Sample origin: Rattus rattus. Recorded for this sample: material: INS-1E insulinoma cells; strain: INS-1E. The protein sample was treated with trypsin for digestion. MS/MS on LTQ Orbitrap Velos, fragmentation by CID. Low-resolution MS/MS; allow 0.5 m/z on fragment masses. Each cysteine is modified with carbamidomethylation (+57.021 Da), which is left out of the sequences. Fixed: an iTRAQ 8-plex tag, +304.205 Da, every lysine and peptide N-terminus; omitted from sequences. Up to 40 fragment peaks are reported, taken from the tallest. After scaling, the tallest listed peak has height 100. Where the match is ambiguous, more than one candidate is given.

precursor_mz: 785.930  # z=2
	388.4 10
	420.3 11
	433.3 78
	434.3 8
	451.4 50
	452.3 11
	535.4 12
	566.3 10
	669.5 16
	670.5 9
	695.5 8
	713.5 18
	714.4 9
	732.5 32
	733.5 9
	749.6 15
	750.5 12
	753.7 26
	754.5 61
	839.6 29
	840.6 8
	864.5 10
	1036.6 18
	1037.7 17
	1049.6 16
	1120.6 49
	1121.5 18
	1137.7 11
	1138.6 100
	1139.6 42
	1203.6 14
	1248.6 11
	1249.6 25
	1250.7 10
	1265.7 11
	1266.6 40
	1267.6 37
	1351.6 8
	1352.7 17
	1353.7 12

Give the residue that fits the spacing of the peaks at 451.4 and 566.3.
The match is aspartate (D): gap 114.9, residue mass 115.0.

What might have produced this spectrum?
QPSDSSVDK
Assignment confidence: 95%

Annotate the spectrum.
y5^2 (420.3) | b1 (433.3) | y1 (451.4) | y1 M+1 (452.3) | y2 (566.3) | b4 (732.5) | b4 M+1 (733.5) | y5 (839.6) | y5 M+1 (840.6) | b8 (1120.6) | b8 M+1 (1121.5) | y8 (1138.6) | y8 M+1 (1139.6)

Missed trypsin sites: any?
Missed cleavages: none.

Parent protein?
Huntingtin (Htt, P51111, Rattus norvegicus), residues 609 to 617.

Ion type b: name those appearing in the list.
b1, b4 and b8.

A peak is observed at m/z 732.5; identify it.
The ion at m/z 732.5 is b4, corresponding to the first 4 residues (QPSD), charge 1+.